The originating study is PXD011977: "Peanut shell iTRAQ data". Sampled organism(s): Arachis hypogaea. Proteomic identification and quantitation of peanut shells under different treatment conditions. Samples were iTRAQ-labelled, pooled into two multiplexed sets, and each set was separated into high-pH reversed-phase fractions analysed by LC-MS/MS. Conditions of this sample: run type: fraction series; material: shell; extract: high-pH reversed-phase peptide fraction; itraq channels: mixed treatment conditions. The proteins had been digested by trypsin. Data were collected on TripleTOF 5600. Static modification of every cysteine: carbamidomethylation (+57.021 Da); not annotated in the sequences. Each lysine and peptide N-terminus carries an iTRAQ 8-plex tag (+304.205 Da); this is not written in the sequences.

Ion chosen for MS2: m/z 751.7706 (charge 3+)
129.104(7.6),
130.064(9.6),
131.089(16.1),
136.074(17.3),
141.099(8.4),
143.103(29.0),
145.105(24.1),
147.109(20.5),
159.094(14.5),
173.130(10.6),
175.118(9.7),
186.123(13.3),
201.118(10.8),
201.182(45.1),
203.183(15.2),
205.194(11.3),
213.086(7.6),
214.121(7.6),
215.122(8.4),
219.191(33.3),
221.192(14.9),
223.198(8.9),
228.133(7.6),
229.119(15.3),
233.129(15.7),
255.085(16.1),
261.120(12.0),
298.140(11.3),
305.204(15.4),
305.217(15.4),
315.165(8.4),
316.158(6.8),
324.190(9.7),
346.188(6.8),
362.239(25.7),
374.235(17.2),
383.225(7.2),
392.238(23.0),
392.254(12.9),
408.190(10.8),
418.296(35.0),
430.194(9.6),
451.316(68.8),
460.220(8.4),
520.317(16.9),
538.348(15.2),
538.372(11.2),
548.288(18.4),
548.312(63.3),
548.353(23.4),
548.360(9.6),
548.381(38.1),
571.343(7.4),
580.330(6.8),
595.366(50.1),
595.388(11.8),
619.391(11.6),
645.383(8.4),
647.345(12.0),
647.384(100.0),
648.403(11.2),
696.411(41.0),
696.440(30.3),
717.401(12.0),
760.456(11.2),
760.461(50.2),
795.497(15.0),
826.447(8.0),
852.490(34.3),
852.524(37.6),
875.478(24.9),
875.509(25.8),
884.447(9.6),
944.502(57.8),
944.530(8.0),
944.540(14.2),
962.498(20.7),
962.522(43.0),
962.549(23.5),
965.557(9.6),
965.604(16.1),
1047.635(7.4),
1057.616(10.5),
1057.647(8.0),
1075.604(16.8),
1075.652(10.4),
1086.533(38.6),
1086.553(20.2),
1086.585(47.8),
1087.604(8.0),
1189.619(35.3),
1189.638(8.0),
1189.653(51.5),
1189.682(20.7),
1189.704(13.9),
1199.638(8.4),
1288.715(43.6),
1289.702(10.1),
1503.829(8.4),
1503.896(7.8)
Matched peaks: 159.09 immonium W; 315.17 internal-SIN; 362.24 b(1); 430.19 internal-DSIN; 451.32 y(1); 520.32 a(2); 538.35 y(2); 548.31 b(2); 595.37 y(3); 619.39 a(3); 647.38 b(3); 696.41 y(4); 760.46 b(4); 795.50 y(5); 852.52 y(6); 875.48 b(5); 944.50 b(6)-H2O; 962.52 b(6); 965.60 y(7); 1047.64 y(8)-NH3; 1057.62 b(7)-H2O; 1075.60 b(7); 1189.65 b(8); 1288.72 b(9)
Best candidate: GWVIDSINVLGVTGSK
Reliability: 0.99
Other possibilities: none
PTMs: only the fixed ones | Chemical formula: C88[13C]14H169N25[15N]2O29 | Theoretical neutral mass: 2252.2990 Da | Mass error: -4.0 ppm | Share of listed intensity explained: 40% | Bond coverage: 15 of 15 | Stretches of unproven order: none